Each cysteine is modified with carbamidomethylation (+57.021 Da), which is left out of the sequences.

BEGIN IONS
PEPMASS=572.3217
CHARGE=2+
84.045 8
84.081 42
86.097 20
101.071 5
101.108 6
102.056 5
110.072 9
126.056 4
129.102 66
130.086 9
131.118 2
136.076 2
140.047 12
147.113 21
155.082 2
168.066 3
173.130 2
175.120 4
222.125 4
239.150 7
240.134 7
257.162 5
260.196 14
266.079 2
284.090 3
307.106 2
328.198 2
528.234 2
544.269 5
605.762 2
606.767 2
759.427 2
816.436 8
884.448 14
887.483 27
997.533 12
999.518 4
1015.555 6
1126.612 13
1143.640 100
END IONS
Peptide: KQAGPSSVEIK, 0.99
Formula: C49H86N14O17
Theoretical neutral mass: 1142.6295 Da
Share of listed intensity explained: 80%
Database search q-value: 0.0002
Taxon: Nematostella vectensis
Observed mass: 1142.629 Da
Residues whose order the peaks leave open: K1-Q2, P5-E9
Assigned peaks:
imm E-H2O	84.05
imm K-NH3	84.08
imm L/I	86.10
imm Q	101.07
a1	101.11
imm E	102.06
y1-H2O	129.10
y1-NH3	130.09
y1	147.11
b2-H2O	239.15
b2-NH3	240.13
b2	257.16
y2	260.20
b3	328.20
y7	759.43
b9	884.45
y9	887.48
b10	997.53
precursor	1143.64

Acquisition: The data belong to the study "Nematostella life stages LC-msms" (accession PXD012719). The biological material was derived from Nematostella vectensis. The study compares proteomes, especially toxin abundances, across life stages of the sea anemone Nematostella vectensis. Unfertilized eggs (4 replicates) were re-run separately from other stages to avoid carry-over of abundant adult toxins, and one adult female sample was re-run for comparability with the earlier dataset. Protein cleavage by trypsin. The data come from Q Exactive. Processing: isotope clusters collapsed and converted to charge 1; other peaks left as measured.